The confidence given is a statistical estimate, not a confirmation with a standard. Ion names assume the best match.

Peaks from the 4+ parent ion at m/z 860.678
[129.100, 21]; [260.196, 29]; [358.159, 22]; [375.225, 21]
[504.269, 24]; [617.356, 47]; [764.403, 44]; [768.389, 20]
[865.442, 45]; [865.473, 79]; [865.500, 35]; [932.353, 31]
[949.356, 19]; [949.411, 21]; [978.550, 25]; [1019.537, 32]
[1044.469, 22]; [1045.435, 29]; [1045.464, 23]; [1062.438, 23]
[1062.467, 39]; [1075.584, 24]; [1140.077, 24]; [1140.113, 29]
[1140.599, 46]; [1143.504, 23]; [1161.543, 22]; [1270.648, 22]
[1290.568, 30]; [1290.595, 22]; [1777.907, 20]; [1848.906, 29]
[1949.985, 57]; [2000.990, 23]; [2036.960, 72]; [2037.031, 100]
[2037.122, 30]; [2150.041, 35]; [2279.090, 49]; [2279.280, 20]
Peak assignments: 260.196 -> y2; 375.225 -> y3; 504.269 -> y4; 617.356 -> y5; 865.473 -> y7; 978.550 -> y8; 1270.648 -> y10; 768.389 -> y12^2; 1777.907 -> y14; 1848.906 -> y15; 1949.985 -> y16; 2037.031 -> y17; 1140.077 -> y19^2; 1062.467 -> b10; 1161.543 -> b11; 1290.595 -> b12; 932.353 -> b9-17; 1044.469 -> b10-18; 1045.435 -> b10-17; 129.100 -> a2; 358.159 -> int. DEL; 1045.464 -> b10-18 iso1
Assignment: GVDNTFADELVELSTALEHQEYITFLEDLK, confident
Molecular formula: C154H235N35O54
Calculated monoisotopic mass: 3438.6719 Da
Explained intensity: 55%
Bonds covered: 15 of 29
Source protein: Complement component 1 Q subcomponent-binding protein, mitochondrial (C1QBP, Q07021)
Observed mass: 3438.683 Da

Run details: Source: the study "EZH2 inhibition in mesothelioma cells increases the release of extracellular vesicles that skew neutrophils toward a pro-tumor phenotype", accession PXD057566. Species of origin: Homo sapiens. Sample details: strain: MSTO-211H; health: malignant pleural mesothelioma; material: spheroid cell lysate; treatment: untreated control; time: 72 h; setting: multicellular spheroids; method: micro-LC C18, TripleTOF 5600+, positive mode. Proteolysis was carried out with trypsin.